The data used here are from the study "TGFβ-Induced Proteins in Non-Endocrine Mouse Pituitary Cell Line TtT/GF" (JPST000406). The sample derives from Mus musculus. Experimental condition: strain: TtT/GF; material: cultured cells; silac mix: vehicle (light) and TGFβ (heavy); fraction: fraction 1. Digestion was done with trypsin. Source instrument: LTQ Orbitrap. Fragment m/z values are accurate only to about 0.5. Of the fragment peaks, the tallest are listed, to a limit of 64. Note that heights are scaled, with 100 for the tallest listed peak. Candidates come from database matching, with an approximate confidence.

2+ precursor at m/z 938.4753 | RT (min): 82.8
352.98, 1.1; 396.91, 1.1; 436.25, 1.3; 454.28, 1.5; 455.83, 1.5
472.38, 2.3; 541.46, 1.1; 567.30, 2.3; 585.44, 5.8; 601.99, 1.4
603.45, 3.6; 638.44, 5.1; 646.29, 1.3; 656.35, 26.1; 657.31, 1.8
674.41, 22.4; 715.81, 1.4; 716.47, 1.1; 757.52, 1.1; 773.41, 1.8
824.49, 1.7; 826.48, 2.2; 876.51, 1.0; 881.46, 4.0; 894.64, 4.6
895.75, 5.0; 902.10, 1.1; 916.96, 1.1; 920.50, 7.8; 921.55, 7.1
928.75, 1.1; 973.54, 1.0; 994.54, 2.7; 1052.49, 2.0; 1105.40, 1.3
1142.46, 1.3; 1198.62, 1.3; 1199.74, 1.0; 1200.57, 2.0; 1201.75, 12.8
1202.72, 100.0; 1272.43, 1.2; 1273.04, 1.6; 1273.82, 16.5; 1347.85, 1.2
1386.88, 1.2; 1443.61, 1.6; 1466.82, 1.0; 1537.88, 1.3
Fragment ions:
y6	638.44
y7	824.49
y11	1202.72
y12	1273.82
b6	603.45
b7	674.41
b11	1052.49
b14	1466.82
y8-NH3	920.50
b5-H2O	472.38
b6-H2O	585.44
b7-H2O	656.35
b7-H2O isotope	657.31
Peptide candidates:
#1 ESDTGLAPPALWDLAADK[Label:13C(6)] [99%]
Mods: a heavy SILAC label on K18; Bonds covered: 5 of 17; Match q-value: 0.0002; Neutral mass: 1874.936 Da